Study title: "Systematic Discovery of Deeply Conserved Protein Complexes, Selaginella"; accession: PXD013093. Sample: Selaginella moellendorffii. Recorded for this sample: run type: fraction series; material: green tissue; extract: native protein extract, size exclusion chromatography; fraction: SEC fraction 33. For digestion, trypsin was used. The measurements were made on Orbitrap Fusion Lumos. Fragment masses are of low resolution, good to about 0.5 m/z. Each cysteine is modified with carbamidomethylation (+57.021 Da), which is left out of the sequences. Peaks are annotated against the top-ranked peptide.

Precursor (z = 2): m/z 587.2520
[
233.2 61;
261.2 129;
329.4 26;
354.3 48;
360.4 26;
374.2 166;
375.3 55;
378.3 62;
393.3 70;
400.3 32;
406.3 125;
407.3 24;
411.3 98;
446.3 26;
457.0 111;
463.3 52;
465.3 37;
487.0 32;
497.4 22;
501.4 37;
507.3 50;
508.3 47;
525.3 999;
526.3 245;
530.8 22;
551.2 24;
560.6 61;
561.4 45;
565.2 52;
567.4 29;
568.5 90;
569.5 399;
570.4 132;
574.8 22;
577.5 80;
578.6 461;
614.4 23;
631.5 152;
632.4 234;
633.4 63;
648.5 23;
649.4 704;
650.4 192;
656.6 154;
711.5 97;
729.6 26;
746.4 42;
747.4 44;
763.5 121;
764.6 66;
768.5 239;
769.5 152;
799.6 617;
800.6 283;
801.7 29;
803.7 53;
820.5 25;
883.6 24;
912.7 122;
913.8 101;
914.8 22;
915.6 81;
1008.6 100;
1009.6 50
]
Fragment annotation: [(525.3, "y5"), (649.4, "b6"), (578.6, "parent-18^2"), (526.3, "y5+i"), (768.5, "y7"), (632.4, "b6-17"), (650.4, "b6+i"), (769.5, "y7+i"), (406.3, "b4"), (763.5, "b7"), (1008.6, "b10"), (411.3, "y4"), (711.5, "y6"), (915.6, "y8"), (393.3, "y4-18"), (764.6, "b7+i"), (633.4, "b6-17+i"), (378.3, "a4"), (463.3, "b5"), (1009.6, "b10+i"), (507.3, "y5-18"), (354.3, "y3"), (746.4, "b7-17"), (446.3, "b5-17"), (820.5, "b8"), (407.3, "b4+i")]
Suggested sequence: GSNFGWNGSTF (99%)
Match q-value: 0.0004
Protein: L-dopachrome isomerase (SELMODRAFT_144009, D8R6J7)
Protein positions: 105-115
Measured neutral mass: 1172.489 Da
Order not fixed by the main ion series: G1-N3, S9-T10